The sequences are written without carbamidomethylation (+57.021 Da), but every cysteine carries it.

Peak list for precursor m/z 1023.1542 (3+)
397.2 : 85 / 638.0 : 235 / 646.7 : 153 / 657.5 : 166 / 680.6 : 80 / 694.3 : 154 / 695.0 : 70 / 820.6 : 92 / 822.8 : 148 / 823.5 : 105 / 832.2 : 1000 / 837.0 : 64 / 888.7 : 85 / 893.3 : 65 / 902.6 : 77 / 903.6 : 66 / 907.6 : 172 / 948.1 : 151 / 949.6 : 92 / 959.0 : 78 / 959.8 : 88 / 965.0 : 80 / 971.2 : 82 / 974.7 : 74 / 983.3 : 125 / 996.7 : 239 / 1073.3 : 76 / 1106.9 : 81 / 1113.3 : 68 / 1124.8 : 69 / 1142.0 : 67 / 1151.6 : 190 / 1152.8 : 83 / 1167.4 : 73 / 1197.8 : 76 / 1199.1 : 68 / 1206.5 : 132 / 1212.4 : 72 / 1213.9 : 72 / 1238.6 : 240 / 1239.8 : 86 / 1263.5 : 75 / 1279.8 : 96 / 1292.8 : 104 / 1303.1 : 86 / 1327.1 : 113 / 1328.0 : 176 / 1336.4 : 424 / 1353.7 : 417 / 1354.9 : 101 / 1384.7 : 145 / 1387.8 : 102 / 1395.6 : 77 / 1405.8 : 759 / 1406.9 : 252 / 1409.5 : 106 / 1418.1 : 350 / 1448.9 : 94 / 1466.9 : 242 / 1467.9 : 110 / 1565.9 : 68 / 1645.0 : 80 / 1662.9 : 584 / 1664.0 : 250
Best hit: NGELEQDYKNTLPVLDSDESYFLYSK
Assignment confidence: 0.99
Modified residues: none | Elemental formula: C137H203N31O49 | Precursor mass error: +2.0 ppm | Share of listed intensity explained: 65% | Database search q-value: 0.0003 | Observed mass: 3066.441 Da | Order not fixed by the main ion series: N1-G2, E3-E5, Q6-Y8, K9-T11, D18-E19, S25-K26
Ions assigned:
657.5	y5
820.6	y6
907.6	y7
1151.6	y9
1238.6	y10
1353.7	y11
1466.9	y12
1565.9	y13
1662.9	y14
832.2	y14(2+)
888.7	y15(2+)
1263.5	y21(2+)
1448.9	y24(2+)
949.6	b8
1292.8	b11
1405.8	b12
959.0	b17(2+)
1124.8	b20(2+)
1206.5	b21(2+)
1279.8	b22(2+)
1336.4	b23(2+)
1418.1	b24(2+)
1387.8	b12-H2O
397.2	y3 or b4-NH3
1239.8	y10 M+1
1354.9	y11 M+1
1406.9	b12 M+1
1467.9	y12 M+1
1664.0	y14 M+1

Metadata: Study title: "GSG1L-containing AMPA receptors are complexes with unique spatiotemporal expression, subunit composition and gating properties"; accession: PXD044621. The sample derives from Rattus norvegicus. Recorded for this sample: material: brain membranes; extract: affinity purified protein complexes, in-gel tryptic digest. The proteins were cleaved with trypsin. The mass spectrometer was LTQ Orbitrap Elite. MS2 resolution: low (0.5 m/z tolerance).